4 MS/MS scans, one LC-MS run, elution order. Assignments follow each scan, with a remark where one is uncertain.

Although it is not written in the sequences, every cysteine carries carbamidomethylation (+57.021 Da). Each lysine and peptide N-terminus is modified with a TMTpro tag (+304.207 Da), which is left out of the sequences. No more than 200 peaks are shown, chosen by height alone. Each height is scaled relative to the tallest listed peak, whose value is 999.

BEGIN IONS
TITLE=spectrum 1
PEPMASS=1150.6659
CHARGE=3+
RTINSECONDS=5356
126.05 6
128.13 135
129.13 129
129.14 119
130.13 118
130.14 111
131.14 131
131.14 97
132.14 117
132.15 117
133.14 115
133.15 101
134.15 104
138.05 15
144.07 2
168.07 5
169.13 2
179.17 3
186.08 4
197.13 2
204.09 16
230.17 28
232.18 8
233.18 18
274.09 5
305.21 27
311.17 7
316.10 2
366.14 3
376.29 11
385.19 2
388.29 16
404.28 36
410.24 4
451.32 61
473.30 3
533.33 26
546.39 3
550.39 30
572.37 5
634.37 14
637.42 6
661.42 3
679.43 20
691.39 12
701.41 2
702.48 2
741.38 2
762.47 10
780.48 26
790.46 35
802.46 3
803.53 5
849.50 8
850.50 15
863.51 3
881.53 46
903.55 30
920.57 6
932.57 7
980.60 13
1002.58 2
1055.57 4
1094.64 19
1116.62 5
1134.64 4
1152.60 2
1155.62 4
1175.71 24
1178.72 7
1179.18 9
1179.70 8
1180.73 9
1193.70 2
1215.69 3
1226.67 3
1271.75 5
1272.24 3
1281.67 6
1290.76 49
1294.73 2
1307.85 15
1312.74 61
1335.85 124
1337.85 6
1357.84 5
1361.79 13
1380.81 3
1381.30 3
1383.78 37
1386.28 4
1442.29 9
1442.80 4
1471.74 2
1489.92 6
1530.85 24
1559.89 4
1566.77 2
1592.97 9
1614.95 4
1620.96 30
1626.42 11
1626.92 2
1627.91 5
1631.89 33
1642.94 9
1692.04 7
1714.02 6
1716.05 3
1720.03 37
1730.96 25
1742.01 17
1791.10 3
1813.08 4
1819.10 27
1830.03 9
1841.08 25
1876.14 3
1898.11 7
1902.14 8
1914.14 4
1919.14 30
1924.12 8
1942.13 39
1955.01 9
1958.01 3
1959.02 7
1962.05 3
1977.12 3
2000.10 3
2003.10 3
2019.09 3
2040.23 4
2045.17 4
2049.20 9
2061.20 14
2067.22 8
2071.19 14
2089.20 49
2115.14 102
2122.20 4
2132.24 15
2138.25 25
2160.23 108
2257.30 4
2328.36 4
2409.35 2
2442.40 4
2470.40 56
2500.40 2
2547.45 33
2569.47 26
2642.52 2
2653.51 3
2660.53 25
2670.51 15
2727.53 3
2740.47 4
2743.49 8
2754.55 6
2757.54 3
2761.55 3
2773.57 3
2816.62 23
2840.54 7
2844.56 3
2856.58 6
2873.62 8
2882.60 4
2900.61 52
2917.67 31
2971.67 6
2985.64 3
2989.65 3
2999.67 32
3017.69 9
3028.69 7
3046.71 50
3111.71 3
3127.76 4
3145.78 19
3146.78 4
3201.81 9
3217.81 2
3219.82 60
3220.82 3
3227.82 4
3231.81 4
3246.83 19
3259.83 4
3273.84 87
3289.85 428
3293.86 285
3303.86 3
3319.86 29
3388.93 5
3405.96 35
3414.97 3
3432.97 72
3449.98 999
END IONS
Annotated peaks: nothing assigned
Top hit: not identified

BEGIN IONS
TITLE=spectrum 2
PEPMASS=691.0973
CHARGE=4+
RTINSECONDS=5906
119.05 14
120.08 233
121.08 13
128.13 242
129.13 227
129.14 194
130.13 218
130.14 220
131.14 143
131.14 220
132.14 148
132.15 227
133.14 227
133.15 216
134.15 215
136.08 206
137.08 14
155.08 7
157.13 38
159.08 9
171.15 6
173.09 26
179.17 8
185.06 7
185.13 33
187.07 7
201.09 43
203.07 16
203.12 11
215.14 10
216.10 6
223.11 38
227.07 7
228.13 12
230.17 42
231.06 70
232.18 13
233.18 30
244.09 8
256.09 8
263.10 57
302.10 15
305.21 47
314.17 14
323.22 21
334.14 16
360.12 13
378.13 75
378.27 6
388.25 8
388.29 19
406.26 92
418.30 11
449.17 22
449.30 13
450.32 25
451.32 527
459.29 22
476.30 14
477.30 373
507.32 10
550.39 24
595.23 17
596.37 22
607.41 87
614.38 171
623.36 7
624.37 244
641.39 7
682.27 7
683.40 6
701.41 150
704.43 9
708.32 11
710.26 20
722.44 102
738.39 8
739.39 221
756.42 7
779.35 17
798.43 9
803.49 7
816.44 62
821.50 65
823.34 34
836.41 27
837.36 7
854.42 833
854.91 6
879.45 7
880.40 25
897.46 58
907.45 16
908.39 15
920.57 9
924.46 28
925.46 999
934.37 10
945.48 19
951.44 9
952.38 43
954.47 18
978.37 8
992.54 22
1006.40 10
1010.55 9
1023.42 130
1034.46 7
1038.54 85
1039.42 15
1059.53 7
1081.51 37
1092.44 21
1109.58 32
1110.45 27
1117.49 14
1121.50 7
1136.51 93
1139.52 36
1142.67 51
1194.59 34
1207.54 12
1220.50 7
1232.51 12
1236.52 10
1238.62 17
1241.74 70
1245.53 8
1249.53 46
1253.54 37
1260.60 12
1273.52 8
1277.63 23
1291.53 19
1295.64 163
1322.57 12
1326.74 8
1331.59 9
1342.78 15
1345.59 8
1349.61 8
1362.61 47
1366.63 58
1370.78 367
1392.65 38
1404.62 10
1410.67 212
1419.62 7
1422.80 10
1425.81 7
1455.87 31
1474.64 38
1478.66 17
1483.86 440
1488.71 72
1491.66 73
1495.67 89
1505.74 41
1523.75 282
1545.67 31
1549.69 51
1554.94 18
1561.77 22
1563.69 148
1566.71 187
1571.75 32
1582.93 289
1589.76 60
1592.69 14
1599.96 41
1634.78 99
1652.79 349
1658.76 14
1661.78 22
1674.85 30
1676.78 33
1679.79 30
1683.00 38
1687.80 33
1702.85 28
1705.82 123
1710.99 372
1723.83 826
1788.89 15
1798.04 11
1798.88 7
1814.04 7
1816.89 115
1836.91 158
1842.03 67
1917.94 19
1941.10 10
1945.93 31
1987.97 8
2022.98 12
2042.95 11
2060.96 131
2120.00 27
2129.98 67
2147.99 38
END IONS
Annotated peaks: 451.32 y1+ +K; 614.38 y2+ +Y; 701.41 y3+ +S; 816.44 y4+ +D; 945.48 y5+ +E; 1059.53 y6+ +N; 1410.67 y9+ +D(na)TL; 1523.75 y10+ +L; 1652.79 y11+ +E; 1723.83 y12+ +A; 1836.91 y13+ +I; 954.47 y14++ +A; 2022.98 y15+ +D; 406.26 b1+ +T; 477.30 b2+ +A; 624.37 b3+ +F; 739.39 b4+ +D; 854.42 b5+ +D; 925.46 b6+ +A; 1038.54 b7+ +I; 1109.58 b8+ +A; 1238.62 b9+ +E; 1488.71 b11+ +LD(na); 1589.76 b12+ +T; 1702.85 b13+ +L; 1816.89 b14+ +N; 1945.93 b15+ +E; 2060.96 b16+ +D; 2147.99 b17+ +S; 683.40 y3-H2O+; 798.43 y4-H2O+; 1392.65 y9-H2O+; 1505.74 y10-H2O+; 1634.78 y11-H2O+; 1705.82 y12-H2O+; 2120.00 y16-H2O+; 459.29 b2-H2O+; 836.41 b5-H2O+; 907.45 b6-H2O+; 1571.75 b12-H2O+; 1798.88 b14-H2O+; 2042.95 b16-H2O+; 2129.98 b17-H2O+; 378.27 a1+; 449.30 a2+; 596.37 a3+; 897.46 a6+; 1010.55 a7+; 1561.77 a12+; 1674.85 a13+; 1788.89 a14+; 1917.94 a15+; 157.13 AI-CO internal; 159.08 DA-CO internal; 173.09 AE-CO internal; 185.06 DS-H2O internal; 185.13 AI internal; 187.07 DA internal; 201.09 AE internal; 203.07 DS internal; 215.14 TL internal; 216.10 NE-CO internal; 228.13 LN internal; 231.06 DD internal; 244.09 NE internal; 263.10 FD internal; 302.10 DDA internal; 314.17 IAE internal; 334.14 AFD internal; 378.13 FDD internal; 449.17 AFDD internal; 120.08 immonium F; 136.08 immonium Y; 305.21 intact tag; 128.13 reporter ion; 129.13 reporter ion; 129.14 reporter ion; 130.13 reporter ion; 130.14 reporter ion; 131.14 reporter ion; 131.14 reporter ion; 132.14 reporter ion; 132.15 reporter ion; 133.14 reporter ion; 133.15 reporter ion; 134.15 reporter ion; 121.08 immonium F M+1; 137.08 immonium Y M+1
Top hit: TAFDDAIAELDTLNEDSYK + a sodium ion in place of a proton (+21.982 Da) (site open) 0.90
Taxon: Rattus norvegicus

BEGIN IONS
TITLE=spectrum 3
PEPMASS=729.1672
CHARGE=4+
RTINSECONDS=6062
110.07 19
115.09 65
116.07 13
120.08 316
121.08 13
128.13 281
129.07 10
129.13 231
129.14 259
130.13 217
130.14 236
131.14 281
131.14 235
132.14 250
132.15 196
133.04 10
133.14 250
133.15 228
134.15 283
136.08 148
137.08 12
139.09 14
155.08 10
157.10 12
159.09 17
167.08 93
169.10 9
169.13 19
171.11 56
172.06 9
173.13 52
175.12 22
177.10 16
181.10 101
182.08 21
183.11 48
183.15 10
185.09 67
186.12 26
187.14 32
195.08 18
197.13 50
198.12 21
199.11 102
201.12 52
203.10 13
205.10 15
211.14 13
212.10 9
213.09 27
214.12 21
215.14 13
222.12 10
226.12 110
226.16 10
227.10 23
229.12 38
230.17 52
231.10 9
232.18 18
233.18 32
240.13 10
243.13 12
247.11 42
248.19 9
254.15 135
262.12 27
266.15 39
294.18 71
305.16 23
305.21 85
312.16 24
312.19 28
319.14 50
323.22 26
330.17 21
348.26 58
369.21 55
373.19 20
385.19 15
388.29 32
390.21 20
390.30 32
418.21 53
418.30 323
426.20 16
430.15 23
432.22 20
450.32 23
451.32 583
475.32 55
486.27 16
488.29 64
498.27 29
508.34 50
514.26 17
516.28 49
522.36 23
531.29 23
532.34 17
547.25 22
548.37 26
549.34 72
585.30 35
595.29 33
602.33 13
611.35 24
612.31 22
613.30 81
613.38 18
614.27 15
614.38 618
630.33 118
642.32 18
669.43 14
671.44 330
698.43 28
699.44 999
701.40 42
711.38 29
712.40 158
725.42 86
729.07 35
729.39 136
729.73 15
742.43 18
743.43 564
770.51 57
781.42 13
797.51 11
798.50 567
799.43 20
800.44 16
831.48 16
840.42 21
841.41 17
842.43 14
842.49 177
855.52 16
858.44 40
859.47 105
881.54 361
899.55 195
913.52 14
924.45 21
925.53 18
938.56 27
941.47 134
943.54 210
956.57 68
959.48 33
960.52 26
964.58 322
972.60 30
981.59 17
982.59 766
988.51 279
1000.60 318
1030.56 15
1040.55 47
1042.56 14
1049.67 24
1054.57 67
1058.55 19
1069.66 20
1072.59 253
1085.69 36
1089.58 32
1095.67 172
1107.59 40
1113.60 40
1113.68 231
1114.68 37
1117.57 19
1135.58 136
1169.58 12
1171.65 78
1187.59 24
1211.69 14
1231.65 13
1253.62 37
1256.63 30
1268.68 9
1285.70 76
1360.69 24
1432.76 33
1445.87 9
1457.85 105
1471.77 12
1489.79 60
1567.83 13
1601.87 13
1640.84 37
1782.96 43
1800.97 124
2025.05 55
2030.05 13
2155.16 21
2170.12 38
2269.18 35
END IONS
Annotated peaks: 451.32 y1+ +K; 226.16 y1++; 614.38 y2+ +Y; 743.43 y3+ +E; 842.49 y4+ +V; 943.54 y5+ +T; 1072.59 y6+ +E; 1171.65 y7+ +V; 1285.70 y8+ +N; 1432.76 y9+ +F; 1489.79 y10+ +G; 1800.97 y13+ +PTI; 418.30 b1+ +L; 475.32 b2+ +G; 699.44 b4+ +E(-h2o)I; 798.50 b5+ +V; 899.55 b6+ +T; 1000.60 b7+ +T; 1113.68 b8+ +I; 725.42 y3-H2O+; 925.53 y5-H2O+; 1054.57 y6-H2O+; 1268.68 y8-NH3+; 1471.77 y10-H2O+; 1782.96 y13-H2O+; 881.54 b6-H2O+; 982.59 b7-H2O+; 1095.67 b8-H2O+; 390.30 a1+; 671.44 a4+; 770.51 a5+; 972.60 a7+; 1085.69 a8+; 171.11 IG internal; 173.13 VT-CO internal; 177.10 GF-CO internal; 181.10 PT-H2O internal; 183.11 VT-H2O internal; 183.15 IP-CO internal; 185.09 TT-H2O internal; 186.12 NV-CO internal; 187.14 TI-CO internal; 197.13 TI-H2O internal; 199.11 PT internal; 201.12 VT internal; 203.10 TT internal; 205.10 GF internal; 211.14 IP internal; 213.09 ET-H2O internal; 214.12 NV internal; 215.14 TI internal; 229.12 VE internal; 231.10 ET internal; 262.12 FN internal; 294.18 TIP-H2O internal; 312.16 VET-H2O internal; 312.19 TIP internal; 319.14 GFN internal; 330.17 VET internal; 369.21 PTIG internal; 418.21 GFNV internal; 432.22 IGFN internal; 516.28 PTIGF internal; 630.33 PTIGFN internal; 120.08 immonium F; 136.08 immonium Y; 305.21 intact tag; 128.13 reporter ion; 129.13 reporter ion; 129.14 reporter ion; 130.13 reporter ion; 130.14 reporter ion; 131.14 reporter ion; 131.14 reporter ion; 132.14 reporter ion; 132.15 reporter ion; 133.14 reporter ion; 133.15 reporter ion; 134.15 reporter ion; 121.08 immonium F M+1; 137.08 immonium Y M+1
Top hit: LGE(-h2o)IVTTIPTIGFNVETVEYK 0.90
Bond coverage: 17 of 20
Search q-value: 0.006

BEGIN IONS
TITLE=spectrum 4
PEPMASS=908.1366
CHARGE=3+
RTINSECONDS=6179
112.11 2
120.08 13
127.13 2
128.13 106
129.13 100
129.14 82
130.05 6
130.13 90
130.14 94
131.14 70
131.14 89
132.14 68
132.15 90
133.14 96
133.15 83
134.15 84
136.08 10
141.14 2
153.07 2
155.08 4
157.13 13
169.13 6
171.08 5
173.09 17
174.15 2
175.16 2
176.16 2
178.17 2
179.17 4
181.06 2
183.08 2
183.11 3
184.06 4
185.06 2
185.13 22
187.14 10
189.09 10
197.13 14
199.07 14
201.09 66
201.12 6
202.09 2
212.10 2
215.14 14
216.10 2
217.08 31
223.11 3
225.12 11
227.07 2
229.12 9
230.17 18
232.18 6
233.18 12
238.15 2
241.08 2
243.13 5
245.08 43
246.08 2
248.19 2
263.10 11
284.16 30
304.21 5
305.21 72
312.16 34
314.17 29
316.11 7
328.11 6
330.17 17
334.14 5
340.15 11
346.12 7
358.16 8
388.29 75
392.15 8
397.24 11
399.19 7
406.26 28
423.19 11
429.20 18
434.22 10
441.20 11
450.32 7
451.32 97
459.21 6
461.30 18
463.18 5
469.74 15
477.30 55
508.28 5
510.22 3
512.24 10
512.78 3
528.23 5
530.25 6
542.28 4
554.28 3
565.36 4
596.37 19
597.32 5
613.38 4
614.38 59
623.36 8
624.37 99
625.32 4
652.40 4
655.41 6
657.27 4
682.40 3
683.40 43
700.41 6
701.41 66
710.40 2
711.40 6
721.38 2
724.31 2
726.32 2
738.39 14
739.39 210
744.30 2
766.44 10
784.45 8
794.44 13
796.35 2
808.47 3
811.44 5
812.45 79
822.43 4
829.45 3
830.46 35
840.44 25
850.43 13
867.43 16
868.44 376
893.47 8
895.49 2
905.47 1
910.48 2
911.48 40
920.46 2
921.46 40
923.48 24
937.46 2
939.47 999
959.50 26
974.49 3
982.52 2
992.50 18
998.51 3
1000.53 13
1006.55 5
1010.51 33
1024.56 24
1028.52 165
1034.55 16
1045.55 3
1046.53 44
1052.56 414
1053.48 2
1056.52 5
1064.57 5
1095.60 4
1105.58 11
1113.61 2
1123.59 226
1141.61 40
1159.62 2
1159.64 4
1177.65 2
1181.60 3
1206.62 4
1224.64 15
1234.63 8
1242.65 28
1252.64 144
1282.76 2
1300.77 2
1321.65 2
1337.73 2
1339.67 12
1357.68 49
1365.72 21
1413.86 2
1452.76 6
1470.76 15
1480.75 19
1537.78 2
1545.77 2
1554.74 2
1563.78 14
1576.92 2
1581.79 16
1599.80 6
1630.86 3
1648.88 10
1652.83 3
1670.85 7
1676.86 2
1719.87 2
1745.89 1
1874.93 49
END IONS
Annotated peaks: 451.32 y1+ +K; 614.38 y2+ +Y; 701.41 y3+ +S; 830.46 y4+ +E; 959.50 y5+ +E; 1028.52 y6+ +S(-h2o); 1141.61 y7+ +L; 1242.65 y8+ +T; 1357.68 y9+ +D; 1470.76 y10+ +L; 1599.80 y11+ +E; 1670.85 y12+ +A; 992.50 y15++ +EAI; 406.26 b1+ +T; 477.30 b2+ +A; 624.37 b3+ +F; 739.39 b4+ +D; 868.44 b5+ +E; 939.47 b6+ +A; 1052.56 b7+ +I; 1123.59 b8+ +A; 1252.64 b9+ +E; 1365.72 b10+ +L; 1480.75 b11+ +D; 1581.79 b12+ +T; 683.40 y3-H2O+; 812.45 y4-H2O+; 1010.51 y6-H2O+; 1224.64 y8-H2O+; 1339.67 y9-H2O+; 1452.76 y10-H2O+; 1652.83 y12-H2O+; 721.38 b4-H2O+; 850.43 b5-H2O+; 921.46 b6-H2O+; 1034.55 b7-H2O+; 1105.58 b8-H2O+; 1234.63 b9-H2O+; 1563.78 b12-H2O+; 1676.86 b13-H2O+; 1745.89 b14-H2O+; 1874.93 b15-H2O+; 596.37 a3+; 711.40 a4+; 840.44 a5+; 911.48 a6+; 1024.56 a7+; 1095.60 a8+; 1337.73 a10+; 157.13 AI-CO internal; 171.08 S(-h2o)E-CO internal; 173.09 EA-CO internal; 181.06 S(-h2o)E-H2O internal; 183.08 EA-H2O internal; 183.11 LS(-h2o) internal; 185.13 AI internal; 187.14 TL-CO internal; 189.09 DT-CO internal; 197.13 TL-H2O internal; 199.07 S(-h2o)E internal; 201.09 EA internal; 201.12 LD-CO internal; 215.14 TL internal; 217.08 DT internal; 225.12 EL-H2O internal; 227.07 DE-H2O internal; 229.12 LD internal; 243.13 EL internal; 245.08 DE internal; 263.10 FD internal; 284.16 TLS(-h2o) internal; 312.16 LS(-h2o)E internal; 314.17 EAI internal; 316.11 DEA internal; 328.11 S(-h2o)EE internal; 330.17 LDT internal; 334.14 AFD internal; 340.15 ELD-H2O internal; 346.12 EES internal; 358.16 ELD internal; 392.15 FDE internal; 399.19 DTLS(-h2o) internal; 429.20 DEAI internal; 441.20 LS(-h2o)EE internal; 459.21 ELDT internal; 463.18 AFDE internal; 120.08 immonium F; 136.08 immonium Y; 305.21 intact tag; 127.13 reporter ion; 128.13 reporter ion; 129.13 reporter ion; 129.14 reporter ion; 130.13 reporter ion; 130.14 reporter ion; 131.14 reporter ion; 131.14 reporter ion; 132.14 reporter ion; 132.15 reporter ion; 133.14 reporter ion; 133.15 reporter ion; 134.15 reporter ion; 202.09 EA internal M+1; 246.08 DE internal M+1
Top hit: TAFDEAIAELDTLS(-h2o)EESYK 0.60 or TAFDEAIAELDTLSEE(-h2o)SYK 0.15 or TAFDEAIAELDTLSE(-h2o)ESYK 0.10
The doubt is over which residue is modified.
Taxon: Rattus norvegicus

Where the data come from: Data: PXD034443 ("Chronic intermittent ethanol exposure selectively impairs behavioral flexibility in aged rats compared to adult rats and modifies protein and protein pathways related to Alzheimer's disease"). Sample organism: Rattus norvegicus. Conditions of this sample: material: hippocampus; time: aged (70 weeks old at start); tmt mix: ethanol gavage and water gavage rats; fraction: 16. Digestion protease: trypsin. Instrument for these spectra: Q Exactive HF.